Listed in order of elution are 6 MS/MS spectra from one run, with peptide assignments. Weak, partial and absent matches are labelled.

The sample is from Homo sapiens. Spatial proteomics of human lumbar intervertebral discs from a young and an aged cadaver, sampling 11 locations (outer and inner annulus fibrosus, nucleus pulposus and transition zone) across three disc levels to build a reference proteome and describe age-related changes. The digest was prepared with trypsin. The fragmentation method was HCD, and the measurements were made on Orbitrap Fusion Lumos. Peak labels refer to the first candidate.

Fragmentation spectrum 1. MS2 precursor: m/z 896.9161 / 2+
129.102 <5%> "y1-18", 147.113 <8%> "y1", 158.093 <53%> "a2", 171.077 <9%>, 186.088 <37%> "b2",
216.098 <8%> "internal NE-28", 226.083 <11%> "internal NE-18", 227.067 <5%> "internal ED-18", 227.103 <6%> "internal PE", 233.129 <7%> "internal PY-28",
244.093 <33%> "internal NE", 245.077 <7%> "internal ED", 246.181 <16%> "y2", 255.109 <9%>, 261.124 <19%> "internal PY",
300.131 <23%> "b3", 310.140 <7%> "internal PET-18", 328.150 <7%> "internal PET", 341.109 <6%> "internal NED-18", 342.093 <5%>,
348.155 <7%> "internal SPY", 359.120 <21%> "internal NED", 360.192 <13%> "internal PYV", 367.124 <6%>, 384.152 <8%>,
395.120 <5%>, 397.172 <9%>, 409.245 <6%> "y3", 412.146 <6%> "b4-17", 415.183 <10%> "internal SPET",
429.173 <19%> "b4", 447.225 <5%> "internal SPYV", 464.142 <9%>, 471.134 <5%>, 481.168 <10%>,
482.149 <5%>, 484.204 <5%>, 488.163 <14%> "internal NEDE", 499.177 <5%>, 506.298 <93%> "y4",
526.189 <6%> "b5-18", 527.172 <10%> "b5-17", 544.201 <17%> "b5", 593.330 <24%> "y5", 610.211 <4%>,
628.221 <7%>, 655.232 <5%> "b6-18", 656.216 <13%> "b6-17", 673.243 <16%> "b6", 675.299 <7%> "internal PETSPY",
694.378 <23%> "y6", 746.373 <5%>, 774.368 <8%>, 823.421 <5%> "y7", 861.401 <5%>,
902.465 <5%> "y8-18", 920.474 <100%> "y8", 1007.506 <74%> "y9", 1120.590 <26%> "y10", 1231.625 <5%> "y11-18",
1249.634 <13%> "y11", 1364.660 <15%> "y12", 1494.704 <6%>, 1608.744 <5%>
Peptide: [+57.0215]-GANEDELSPETSPYVK
Match probability: 50%
Next best: n/a

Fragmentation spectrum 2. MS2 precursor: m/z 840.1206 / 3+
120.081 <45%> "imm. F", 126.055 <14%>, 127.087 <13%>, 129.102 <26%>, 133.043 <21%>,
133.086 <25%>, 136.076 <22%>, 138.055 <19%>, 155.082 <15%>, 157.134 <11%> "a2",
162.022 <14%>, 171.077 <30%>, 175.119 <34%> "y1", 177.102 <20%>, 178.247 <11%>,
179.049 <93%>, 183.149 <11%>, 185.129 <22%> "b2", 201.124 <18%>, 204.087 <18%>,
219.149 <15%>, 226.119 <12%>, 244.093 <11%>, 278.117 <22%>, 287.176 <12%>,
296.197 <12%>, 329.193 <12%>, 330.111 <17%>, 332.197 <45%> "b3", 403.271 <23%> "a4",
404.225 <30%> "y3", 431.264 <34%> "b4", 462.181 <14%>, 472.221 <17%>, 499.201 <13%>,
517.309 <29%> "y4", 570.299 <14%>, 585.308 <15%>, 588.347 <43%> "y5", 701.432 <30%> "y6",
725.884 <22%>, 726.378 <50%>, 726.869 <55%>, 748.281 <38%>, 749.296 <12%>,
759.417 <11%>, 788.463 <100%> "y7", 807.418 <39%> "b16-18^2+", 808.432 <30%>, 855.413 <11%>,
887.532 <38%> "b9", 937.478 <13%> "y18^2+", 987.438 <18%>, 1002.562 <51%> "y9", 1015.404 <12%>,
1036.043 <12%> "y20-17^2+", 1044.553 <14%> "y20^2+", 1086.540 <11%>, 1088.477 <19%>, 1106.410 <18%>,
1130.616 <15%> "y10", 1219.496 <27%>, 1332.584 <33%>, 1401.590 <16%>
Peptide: IAFVITGGKSVEDAQDVSLALTQR
Match probability: 99%
Next best: n/a
Calculated monoisotopic mass: 2517.3439 Da; Share of listed intensity explained: 40%

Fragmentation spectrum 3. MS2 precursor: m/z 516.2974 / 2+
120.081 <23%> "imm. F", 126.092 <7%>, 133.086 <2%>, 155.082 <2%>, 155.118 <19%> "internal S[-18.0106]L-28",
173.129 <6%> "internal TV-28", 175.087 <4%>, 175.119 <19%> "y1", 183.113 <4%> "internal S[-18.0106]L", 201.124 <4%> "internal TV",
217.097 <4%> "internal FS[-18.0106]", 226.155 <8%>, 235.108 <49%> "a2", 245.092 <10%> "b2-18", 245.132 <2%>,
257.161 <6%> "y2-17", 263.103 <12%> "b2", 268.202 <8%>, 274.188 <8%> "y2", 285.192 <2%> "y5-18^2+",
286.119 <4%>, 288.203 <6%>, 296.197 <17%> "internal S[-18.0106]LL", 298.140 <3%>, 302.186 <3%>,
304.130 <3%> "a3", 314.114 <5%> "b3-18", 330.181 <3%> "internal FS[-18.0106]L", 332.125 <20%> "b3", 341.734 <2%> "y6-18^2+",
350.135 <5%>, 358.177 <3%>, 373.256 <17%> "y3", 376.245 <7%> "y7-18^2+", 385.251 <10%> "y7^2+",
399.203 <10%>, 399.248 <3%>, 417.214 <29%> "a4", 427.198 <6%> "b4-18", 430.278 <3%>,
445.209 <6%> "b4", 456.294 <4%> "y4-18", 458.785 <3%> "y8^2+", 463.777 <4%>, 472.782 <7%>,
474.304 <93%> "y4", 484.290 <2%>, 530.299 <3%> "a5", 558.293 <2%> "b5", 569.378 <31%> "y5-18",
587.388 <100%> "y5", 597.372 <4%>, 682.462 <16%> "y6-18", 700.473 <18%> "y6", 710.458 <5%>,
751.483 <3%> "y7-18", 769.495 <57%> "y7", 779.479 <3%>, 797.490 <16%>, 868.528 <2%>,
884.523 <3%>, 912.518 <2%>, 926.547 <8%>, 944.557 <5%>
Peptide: DFS[-18.0106]LLTVVR
Match probability: 85%
Next best: n/a
Calculated monoisotopic mass: 1030.5811 Da; Share of listed intensity explained: 82%

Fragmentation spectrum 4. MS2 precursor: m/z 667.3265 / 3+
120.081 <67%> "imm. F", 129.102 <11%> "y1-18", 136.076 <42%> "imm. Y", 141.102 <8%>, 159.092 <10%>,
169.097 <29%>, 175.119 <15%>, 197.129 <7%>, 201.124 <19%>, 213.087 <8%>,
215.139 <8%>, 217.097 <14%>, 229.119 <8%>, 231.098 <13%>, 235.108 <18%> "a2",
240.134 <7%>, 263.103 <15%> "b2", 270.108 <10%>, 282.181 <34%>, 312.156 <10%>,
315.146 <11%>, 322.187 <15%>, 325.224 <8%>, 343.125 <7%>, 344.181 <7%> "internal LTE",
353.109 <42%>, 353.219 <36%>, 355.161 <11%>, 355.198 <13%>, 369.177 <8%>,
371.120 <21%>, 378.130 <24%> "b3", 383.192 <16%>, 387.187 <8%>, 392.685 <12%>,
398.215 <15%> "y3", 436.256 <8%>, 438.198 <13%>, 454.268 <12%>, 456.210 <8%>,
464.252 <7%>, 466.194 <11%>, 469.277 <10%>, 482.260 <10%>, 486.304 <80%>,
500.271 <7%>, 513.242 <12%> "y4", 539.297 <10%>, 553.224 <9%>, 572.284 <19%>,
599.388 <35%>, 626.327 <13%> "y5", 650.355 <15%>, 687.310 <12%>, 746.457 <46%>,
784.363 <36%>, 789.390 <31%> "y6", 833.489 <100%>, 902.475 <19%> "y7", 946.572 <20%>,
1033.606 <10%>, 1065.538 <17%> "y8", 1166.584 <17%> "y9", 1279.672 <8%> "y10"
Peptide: FDDLTELTYLYLDHNK
Match probability: 99%
Next best: n/a
Calculated monoisotopic mass: 1998.9575 Da; Share of listed intensity explained: 26%

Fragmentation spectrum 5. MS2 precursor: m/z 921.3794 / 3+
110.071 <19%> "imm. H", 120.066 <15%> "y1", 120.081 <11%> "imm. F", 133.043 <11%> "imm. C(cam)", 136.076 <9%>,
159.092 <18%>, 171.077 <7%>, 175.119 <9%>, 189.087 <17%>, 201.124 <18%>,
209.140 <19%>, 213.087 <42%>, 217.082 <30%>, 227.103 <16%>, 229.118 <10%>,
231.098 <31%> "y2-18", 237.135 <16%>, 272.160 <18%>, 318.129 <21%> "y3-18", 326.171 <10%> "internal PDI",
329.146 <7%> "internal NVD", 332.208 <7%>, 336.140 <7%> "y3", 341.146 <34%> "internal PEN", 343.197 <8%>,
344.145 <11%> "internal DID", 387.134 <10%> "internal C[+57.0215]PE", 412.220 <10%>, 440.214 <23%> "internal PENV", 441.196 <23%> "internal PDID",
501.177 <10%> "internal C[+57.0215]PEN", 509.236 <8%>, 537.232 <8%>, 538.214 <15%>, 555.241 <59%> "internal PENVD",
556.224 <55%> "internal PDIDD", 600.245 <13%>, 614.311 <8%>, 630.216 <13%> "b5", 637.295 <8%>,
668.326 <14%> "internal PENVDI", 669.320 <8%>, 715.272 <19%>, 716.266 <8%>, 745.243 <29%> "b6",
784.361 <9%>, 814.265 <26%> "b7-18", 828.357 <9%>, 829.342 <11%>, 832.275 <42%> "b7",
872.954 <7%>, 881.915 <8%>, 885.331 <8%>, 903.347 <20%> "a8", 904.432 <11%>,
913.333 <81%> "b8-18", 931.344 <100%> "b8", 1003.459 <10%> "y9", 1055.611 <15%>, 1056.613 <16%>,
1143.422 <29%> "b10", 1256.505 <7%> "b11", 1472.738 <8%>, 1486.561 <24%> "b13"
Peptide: DDFDHDSVPDIDDIC[+57.0215]PENVDISET
Match probability: 90%
Next best: n/a
Calculated monoisotopic mass: 2761.1185 Da; Share of listed intensity explained: 62%

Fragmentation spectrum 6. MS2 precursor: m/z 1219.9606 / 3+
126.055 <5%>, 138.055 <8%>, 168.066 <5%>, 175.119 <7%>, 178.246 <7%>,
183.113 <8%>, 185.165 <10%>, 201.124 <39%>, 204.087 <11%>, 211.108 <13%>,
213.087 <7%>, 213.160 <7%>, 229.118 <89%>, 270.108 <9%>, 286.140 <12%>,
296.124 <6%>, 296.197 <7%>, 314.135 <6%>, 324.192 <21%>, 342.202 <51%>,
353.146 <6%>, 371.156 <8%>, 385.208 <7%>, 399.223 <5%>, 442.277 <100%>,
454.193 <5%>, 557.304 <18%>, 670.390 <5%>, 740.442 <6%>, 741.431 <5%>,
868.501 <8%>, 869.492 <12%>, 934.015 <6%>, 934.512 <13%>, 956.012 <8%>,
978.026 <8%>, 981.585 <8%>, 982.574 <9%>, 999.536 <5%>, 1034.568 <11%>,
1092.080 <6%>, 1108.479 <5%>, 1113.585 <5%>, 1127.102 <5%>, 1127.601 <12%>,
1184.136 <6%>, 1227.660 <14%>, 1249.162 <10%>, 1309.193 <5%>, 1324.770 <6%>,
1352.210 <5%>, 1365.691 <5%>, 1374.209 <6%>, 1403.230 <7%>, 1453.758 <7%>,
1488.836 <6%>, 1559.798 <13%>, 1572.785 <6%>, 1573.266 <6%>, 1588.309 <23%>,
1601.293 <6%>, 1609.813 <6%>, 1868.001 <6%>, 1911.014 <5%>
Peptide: no confident match